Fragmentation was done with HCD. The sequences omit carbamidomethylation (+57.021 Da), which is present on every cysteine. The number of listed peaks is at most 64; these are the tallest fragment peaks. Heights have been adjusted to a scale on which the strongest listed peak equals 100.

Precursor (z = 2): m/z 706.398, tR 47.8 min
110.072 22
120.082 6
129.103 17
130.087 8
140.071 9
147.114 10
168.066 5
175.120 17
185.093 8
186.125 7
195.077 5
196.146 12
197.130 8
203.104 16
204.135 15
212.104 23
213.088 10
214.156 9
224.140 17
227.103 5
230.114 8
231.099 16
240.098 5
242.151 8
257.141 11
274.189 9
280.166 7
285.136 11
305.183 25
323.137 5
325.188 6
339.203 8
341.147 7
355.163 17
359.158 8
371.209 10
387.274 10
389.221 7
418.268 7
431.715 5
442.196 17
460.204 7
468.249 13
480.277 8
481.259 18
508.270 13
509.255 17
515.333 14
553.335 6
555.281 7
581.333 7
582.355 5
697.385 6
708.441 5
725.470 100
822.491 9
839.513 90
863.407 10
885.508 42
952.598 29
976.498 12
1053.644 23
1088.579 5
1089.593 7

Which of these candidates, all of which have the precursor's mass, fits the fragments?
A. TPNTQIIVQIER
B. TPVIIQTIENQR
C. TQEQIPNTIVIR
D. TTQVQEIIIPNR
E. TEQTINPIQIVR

Answer E: TEQTINPIQIVR.

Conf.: fairly confident
Peaks accounted for:
m/z 725.470: y6
m/z 839.513: y7
m/z 952.598: y8
m/z 212.104: internal NP
m/z 1053.644: y9
m/z 175.120: y1
m/z 442.196: b4-H2O
m/z 203.104: a2
m/z 231.099: b2
m/z 515.333: y4
m/z 213.088: b2-H2O
m/z 387.274: y3
m/z 822.491: y7-NH3
m/z 274.189: y2
m/z 214.156: internal IQ-CO
m/z 359.158: b3
m/z 242.151: internal IQ
m/z 339.203: internal PIQ
m/z 230.114: internal QT
m/z 341.147: b3-H2O
m/z 555.281: b5-H2O
m/z 460.204: b4
m/z 325.188: internal INP
m/z 582.355: y10-H2O²⁺
m/z 708.441: y6-NH3